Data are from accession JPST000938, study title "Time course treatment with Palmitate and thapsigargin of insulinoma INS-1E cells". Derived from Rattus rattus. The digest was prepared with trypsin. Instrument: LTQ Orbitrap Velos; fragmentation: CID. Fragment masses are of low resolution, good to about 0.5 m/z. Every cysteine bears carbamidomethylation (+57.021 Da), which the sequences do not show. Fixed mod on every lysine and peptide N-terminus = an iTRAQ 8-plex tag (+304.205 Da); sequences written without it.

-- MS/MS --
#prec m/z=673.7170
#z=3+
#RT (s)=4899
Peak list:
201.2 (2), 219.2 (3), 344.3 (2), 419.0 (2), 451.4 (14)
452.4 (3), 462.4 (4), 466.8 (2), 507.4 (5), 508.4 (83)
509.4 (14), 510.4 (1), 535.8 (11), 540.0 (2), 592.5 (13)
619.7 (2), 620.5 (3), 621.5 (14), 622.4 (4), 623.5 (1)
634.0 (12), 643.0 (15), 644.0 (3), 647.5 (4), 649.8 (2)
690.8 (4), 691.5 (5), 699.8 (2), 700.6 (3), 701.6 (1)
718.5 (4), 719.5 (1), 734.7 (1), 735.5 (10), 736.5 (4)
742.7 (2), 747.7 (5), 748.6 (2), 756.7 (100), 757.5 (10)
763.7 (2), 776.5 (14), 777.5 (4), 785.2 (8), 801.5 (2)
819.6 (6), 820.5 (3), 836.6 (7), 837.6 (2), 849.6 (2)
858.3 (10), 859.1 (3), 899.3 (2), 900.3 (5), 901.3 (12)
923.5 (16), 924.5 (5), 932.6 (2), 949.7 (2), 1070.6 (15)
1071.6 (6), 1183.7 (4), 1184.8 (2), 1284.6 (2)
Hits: {"DNLEFFLTNLGK": 0.99}
PTMs: only the fixed ones
Calculated monoisotopic mass: 2018.1298 Da
Error: -0.3 ppm
Bonds covered: 9 of 11
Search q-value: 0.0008
Residues whose order the peaks leave open: D1-L3
Peak identities: 756.7: b10++, 508.4: y2, 923.5: b5, 1070.6: b6, 643.0: b8++, 776.5: b4, 451.4: y1, 621.5: y3, 509.4: y2 isotope, 592.5: b7++, 634.0: b8-H2O++, 535.8: b6++, 735.5: y4, 785.2: b11++, 836.6: y5, 1071.6: b6 isotope, 819.6: y5-NH3, 924.5: b5 isotope, 647.5: b3, 690.8: b9-H2O++, 777.5: b4 isotope, 718.5: y4-NH3, 1183.7: b7, 736.5: y4 isotope, 452.4: y1 isotope, 820.5: y5-NH3 isotope, 419.0: y5++, 1184.8: b7 isotope, 932.6: y6-NH3, 837.6: y5 isotope, 949.7: y6, 719.5: y4-NH3 isotope